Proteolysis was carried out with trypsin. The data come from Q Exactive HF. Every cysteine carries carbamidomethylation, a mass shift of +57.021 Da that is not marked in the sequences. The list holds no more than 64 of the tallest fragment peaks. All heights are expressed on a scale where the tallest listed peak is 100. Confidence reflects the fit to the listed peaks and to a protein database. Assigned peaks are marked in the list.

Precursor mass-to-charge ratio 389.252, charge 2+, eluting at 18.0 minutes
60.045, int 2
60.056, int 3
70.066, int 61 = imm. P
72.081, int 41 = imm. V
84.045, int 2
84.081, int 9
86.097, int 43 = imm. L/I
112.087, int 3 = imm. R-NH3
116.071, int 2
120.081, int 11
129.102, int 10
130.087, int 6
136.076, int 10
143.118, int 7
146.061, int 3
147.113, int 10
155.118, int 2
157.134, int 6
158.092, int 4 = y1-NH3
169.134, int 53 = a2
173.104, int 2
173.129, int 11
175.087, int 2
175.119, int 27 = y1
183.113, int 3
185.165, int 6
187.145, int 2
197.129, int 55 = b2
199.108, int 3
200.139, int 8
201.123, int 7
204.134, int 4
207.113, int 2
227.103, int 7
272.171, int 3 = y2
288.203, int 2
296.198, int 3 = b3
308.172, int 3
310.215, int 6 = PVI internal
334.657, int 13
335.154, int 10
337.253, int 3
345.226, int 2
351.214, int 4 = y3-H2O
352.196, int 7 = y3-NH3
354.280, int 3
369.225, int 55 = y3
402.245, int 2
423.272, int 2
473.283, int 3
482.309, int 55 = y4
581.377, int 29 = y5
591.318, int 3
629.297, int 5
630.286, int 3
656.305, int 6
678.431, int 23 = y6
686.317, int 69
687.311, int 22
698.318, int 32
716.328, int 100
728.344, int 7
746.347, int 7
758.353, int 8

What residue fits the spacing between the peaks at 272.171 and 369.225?
Spacing 97.054 -> proline (P), residue mass 97.053.

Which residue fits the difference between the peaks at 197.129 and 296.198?
The separation is 99.069, consistent with valine (V) at residue mass 99.068.

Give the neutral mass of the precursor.
By the relation M = (m/z − 1.00728) × 2, M is 776.489 Da.

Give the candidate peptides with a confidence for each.
VPVIPPR, probability 99%

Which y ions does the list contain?
y1, y2, y3, y4, y5 and y6.

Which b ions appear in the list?
b2 and b3.

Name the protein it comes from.
Prolargin (Prelp, Q9JK53), residues 93 to 99.